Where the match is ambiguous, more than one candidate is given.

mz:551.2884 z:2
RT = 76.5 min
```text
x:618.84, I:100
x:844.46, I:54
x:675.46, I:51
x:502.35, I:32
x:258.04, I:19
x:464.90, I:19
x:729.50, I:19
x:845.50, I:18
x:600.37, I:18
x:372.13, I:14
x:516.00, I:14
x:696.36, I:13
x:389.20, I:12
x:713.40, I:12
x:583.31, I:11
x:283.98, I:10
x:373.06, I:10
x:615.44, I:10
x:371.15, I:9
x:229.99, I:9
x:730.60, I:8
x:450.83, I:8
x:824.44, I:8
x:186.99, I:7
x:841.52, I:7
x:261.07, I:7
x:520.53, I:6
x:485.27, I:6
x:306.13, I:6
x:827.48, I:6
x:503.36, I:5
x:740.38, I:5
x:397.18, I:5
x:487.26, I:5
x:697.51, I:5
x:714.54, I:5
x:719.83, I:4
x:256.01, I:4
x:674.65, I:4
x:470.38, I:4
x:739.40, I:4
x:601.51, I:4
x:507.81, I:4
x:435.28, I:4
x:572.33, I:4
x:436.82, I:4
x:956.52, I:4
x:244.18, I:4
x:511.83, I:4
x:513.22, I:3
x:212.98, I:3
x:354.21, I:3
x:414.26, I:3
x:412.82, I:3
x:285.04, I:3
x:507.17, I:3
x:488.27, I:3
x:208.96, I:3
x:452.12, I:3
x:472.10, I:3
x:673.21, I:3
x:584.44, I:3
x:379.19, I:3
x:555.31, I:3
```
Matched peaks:
389.20 y3
502.35 y4
615.44 y5
729.50 y6
844.46 y7
516.00 y8++
258.04 b2
487.26 b4
600.37 b5
713.40 b6
841.52 b7
244.18 y2-NH3
371.15 y3-H2O
372.13 y3-NH3
485.27 y4-NH3
827.48 y7-NH3
583.31 b5-NH3
696.36 b6-NH3
824.44 b7-NH3
572.33 a5
503.36 y4 iso1
584.44 b5-NH3 iso1
601.51 b5 iso1
697.51 b6-NH3 iso1
714.54 b6 iso1
730.60 y6 iso1
845.50 y7 iso1
Rank 1: AWDNLLQNK (99%)
Mods: none
Molecular formula: C49H76N14O15
Calculated mass: 1100.5615 Da
Intensity explained: 50%
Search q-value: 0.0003
Residues whose order the peaks leave open: N8-K9

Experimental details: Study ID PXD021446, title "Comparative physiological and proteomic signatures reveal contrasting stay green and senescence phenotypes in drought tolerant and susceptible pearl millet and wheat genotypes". Species listed for the study: Triticum aestivum and [Pennisetum] glaucum subsp. monodii. The sample: extract: total protein, SDS-PAGE pre-fractionated, in-gel tryptic digest. Cleavage enzyme: trypsin. MS/MS on LTQ Orbitrap Elite, fragmentation by CID. Fragments were measured at unit resolution, so match them within 0.5 m/z.